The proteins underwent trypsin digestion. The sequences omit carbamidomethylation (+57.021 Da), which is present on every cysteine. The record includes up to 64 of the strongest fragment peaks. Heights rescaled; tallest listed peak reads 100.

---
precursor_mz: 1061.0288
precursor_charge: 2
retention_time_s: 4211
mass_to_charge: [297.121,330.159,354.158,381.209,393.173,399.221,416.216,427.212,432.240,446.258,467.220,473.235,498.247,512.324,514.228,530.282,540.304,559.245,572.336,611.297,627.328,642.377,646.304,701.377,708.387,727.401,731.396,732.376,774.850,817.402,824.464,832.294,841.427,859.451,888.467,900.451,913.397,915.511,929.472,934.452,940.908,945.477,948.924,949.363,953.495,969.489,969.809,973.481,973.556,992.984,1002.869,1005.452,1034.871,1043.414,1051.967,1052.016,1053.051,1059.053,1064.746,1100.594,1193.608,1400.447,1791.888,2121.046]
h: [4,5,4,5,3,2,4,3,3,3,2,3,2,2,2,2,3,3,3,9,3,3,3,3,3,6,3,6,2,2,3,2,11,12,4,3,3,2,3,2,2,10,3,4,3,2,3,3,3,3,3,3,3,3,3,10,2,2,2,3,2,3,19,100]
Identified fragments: p (2121.046), y17 (1791.888), b8 (841.427), p-H2O²⁺ (1052.016), y5 (611.297), b3 (330.159), y3 (381.209), b6 (627.328), b7-H2O (708.387), b5 (540.304), b4 (427.212), y11 (1193.608), a4 (399.221)
Interpretation: TDLPISVDSPSADVLTEAYK (confidence 90%)
Modifications: none | Molecular formula: C93H149N21O35 | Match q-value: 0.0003 | Order taken from the database: T1-L3, V7-D8, P10-L15, T16-E17, A18-K20